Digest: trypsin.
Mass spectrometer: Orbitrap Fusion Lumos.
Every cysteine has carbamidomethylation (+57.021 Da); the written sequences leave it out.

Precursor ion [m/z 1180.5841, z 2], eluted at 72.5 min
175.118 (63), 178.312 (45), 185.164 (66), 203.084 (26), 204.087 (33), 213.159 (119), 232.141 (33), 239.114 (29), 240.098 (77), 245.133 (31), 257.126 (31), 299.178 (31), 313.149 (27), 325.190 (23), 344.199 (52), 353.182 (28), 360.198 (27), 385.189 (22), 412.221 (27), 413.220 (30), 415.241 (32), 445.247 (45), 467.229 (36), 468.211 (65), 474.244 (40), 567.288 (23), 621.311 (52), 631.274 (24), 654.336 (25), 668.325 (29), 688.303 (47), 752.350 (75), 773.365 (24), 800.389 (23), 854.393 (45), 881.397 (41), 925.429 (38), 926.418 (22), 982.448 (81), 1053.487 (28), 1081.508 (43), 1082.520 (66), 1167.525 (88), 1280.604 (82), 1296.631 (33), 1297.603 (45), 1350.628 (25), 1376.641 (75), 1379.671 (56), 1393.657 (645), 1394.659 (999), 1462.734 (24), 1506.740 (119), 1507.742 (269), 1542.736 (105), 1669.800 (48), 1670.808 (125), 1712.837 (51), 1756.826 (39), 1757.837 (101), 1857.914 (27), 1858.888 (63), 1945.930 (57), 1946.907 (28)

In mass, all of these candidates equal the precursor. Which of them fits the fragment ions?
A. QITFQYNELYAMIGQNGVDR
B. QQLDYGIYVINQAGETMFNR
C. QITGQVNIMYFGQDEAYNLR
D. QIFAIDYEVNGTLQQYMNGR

QQLDYGIYVINQAGETMFNR (B).

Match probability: 0.90
Peak annotations:
m/z 175.118: y1 +R
m/z 668.325: y5
m/z 854.393: y7 +GE
m/z 925.429: y8 +A
m/z 1053.487: y9 +Q
m/z 1167.525: y10 +N
m/z 1280.604: y11 +I
m/z 1379.671: y12 +V
m/z 1542.736: y13 +Y
m/z 1712.837: y15 +GI
m/z 257.126: b2 +QQ
m/z 1506.740: b13
m/z 1857.914: y16-H2O
m/z 1858.888: y16-NH3
m/z 239.114: b2-H2O
m/z 240.098: b2-NH3
m/z 353.182: b3-NH3
m/z 467.229: b4-H2O
m/z 468.211: b4-NH3
m/z 631.274: b5-NH3
m/z 688.303: b6-NH3
m/z 800.389: b7-H2O
Looks chimeric with: VLMASTSYLPSQVTEMFNQGR, 2+, precursor 1180.08. Ions: b2 213.159, y2 232.141, b3 344.199, y3 360.198, b4 415.241, y4 474.244, y5 621.311, y6 752.350, y7 881.397, y8 982.448, y9 1081.508, y12 1393.657, y14 1669.800, y15 1756.826